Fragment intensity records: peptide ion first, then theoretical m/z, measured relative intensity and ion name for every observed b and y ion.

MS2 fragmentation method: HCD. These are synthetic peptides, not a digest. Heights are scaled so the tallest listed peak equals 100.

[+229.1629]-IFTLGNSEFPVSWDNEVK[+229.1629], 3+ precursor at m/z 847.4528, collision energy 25
376.276	61.1 <y1>
475.344	44.4 <y2>
553.788	5.6 <y7^2+>
591.370	11.1 <b3>
604.387	11.1 <y3>
651.848	88.9 <y9^2+>
704.454	16.7 <b4>
718.430	33.3 <y4>
725.382	27.8 <y10^2+>
761.476	11.1 <b5>
833.457	50.0 <y5>
875.519	22.2 <b6>
962.551	5.6 <b7>
1019.536	38.9 <y6>
1091.593	77.8 <b8>
1106.568	44.4 <y7>
1205.636	5.6 <y8>
1238.662	100.0 <b9>
1302.689	50.0 <y9>
1434.783	16.7 <b11>
1521.815	5.6 <b12>

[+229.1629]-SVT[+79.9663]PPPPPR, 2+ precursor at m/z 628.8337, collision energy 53
175.119	76.0 <y1>
272.172	25.0 <y2>
317.202	100.0 <b1>
369.224	35.0 <y3>
416.271	41.0 <b2>
466.277	56.0 <y4>
563.330	38.0 <y5>
660.383	33.0 <y6>

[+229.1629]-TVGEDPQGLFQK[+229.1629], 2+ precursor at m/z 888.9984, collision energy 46
331.218	100.0 <b1>
376.276	42.0 <y1>
430.286	31.0 <b2>
487.308	36.0 <b3>
504.334	22.0 <y2>
616.350	30.0 <b4>
651.403	18.0 <y3>
731.377	84.0 <b5>
764.487	3.0 <y4>
821.508	8.0 <y5>
828.430	3.0 <b6>
956.489	6.0 <b7>
1013.510	6.0 <b8>
1046.620	5.0 <y7>
1273.663	1.0 <b10>

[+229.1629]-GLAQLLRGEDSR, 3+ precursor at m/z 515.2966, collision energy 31
175.119	3.0 <y1>
262.151	100.0 <y2>
377.178	1.0 <y3>
400.276	1.0 <b2>
471.313	2.0 <b3>
491.324	3.0 <b7^2+>
563.242	3.0 <y5>
584.356	2.0 <b9^2+>
599.371	4.0 <b4>
641.869	89.0 <b10^2+>
685.385	2.0 <b11^2+>
712.456	2.0 <b5>

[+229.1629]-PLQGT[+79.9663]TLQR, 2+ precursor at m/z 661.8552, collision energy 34
175.119	100.0 <y1>
303.178	22.0 <y2>
416.262	20.0 <y3>
440.307	32.0 <b2>
517.309	65.0 <y4>
568.366	39.0 <b3>
625.387	13.0 <b4>
1148.591	7.0 <b8>

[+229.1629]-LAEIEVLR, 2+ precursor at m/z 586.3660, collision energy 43
175.119	100.0 <y1>
288.203	9.0 <y2>
516.314	9.0 <y4>
543.334	73.0 <b3>
629.398	10.0 <y5>
656.418	28.0 <b4>
884.529	26.0 <b6>
997.613	8.0 <b7>

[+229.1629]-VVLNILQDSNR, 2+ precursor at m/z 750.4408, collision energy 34
175.119	20.0 <y1>
289.162	5.0 <y2>
329.239	77.0 <b1>
376.194	100.0 <y3>
428.307	52.0 <b2>
491.221	7.0 <y4>
541.391	27.0 <b3>
619.279	9.0 <y5>
655.434	37.0 <b4>
732.363	19.0 <y6>
768.518	43.0 <b5>
845.448	9.0 <y7>
881.602	27.0 <b6>
959.490	27.0 <y8>
1009.661	11.0 <b7>
1072.575	34.0 <y9>
1124.688	37.0 <b8>
1171.643	60.0 <y10>
1211.720	3.0 <b9>
1325.763	6.0 <b10>

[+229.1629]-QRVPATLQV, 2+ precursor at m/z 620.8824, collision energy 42
118.086	13.9 <y1>
246.145	20.3 <y2>
355.729	15.2 <b4^2+>
358.229	20.3 <b1>
391.248	35.4 <b5^2+>
441.772	100.0 <b6^2+>
442.272	49.4 <y8^2+>
498.314	59.5 <b7^2+>
514.330	43.0 <b2>
562.343	38.0 <b8^2+>
613.398	16.5 <b3>
628.366	8.9 <y6>
710.451	3.8 <b4>
727.435	2.5 <y7>
781.488	13.9 <b5>
882.536	46.8 <b6>
883.536	29.1 <y8>
995.620	21.5 <b7>
1123.678	3.8 <b8>

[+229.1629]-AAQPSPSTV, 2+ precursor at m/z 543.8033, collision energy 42
118.086	4.0 <y1>
219.134	14.0 <y2>
301.207	17.0 <b1>
306.166	2.0 <y3>
372.244	43.0 <b2>
403.219	6.0 <y4>
500.303	100.0 <b3>
597.356	6.0 <b4>
684.388	22.0 <b5>

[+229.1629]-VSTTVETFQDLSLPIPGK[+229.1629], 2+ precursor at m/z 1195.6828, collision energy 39
329.239	10.0 <b1>
376.276	13.0 <y1>
416.271	6.0 <b2>
433.297	3.0 <y2>
517.318	6.0 <b3>
530.350	100.0 <y3>
618.366	14.0 <b4>
643.434	2.0 <y4>
717.434	13.0 <b5>
740.487	21.0 <y5>
846.477	16.0 <b6>
853.571	3.0 <y6>
940.603	2.0 <y7>
947.525	11.0 <b7>
1053.687	2.0 <y8>
1094.593	4.0 <b8>
1222.652	3.0 <b9>
1337.679	11.0 <b10>
1450.763	3.0 <b11>
1537.795	4.0 <b12>
1650.879	1.0 <b13>

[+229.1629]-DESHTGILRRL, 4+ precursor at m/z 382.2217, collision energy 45
132.102	1.0 <y1>
222.656	2.0 <y3^2+>
279.198	3.0 <y4^2+>
288.203	11.0 <y2>
322.538	2.0 <y8^3+>
335.740	1.0 <y5^2+>
345.197	100.0 <b1>
349.669	5.0 <b4^2+>
364.250	10.0 <y6^2+>
400.193	1.0 <b5^2+>
414.774	17.0 <y7^2+>
428.704	3.0 <b6^2+>
444.304	2.0 <y3>
474.240	54.0 <b2>
483.304	2.0 <y8^2+>
557.388	1.0 <y4>
561.272	22.0 <b3>

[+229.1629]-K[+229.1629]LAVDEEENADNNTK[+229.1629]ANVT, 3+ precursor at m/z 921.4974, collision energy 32
294.218	5.0 <b1^2+>
386.278	18.0 <b3^2+>
435.812	20.0 <b4^2+>
493.326	100.0 <b5^2+>
557.847	34.0 <b6^2+>
587.428	14.0 <b1>
622.369	54.0 <b7^2+>
686.890	69.0 <b8^2+>
743.911	92.0 <b9^2+>
761.472	20.0 <y5>
779.430	63.0 <b10^2+>
836.943	73.0 <b11^2+>
862.520	24.0 <y6>
870.618	9.0 <b4>
893.965	20.0 <b12^2+>
950.986	13.0 <b13^2+>
976.562	13.0 <y7>
985.645	14.0 <b5>
1001.510	10.0 <b14^2+>
1090.605	22.0 <y8>
1205.632	21.0 <y9>
1243.730	11.0 <b7>
1390.712	9.0 <y11>

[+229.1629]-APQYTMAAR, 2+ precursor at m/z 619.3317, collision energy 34
175.119	47.0 <y1>
246.156	2.0 <y2>
301.207	100.0 <b1>
317.193	3.0 <y3>
398.260	1.0 <b2>
448.234	3.0 <y4>
469.232	14.0 <y8^2+>
526.319	9.0 <b3>
549.281	5.0 <y5>
689.382	8.0 <b4>
712.345	8.0 <y6>
790.430	12.0 <b5>
840.403	3.0 <y7>
921.470	8.0 <b6>
937.456	71.0 <y8>
992.507	9.0 <b7>
1063.544	10.0 <b8>

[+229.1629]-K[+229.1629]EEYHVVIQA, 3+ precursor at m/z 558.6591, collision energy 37
218.114	4.0 <y2>
358.739	1.0 <b2^2+>
423.260	13.0 <b3^2+>
504.792	40.0 <b4^2+>
573.321	100.0 <b5^2+>
622.856	20.0 <b6^2+>
672.390	6.0 <b7^2+>
845.513	1.0 <b3>
1008.577	3.0 <b4>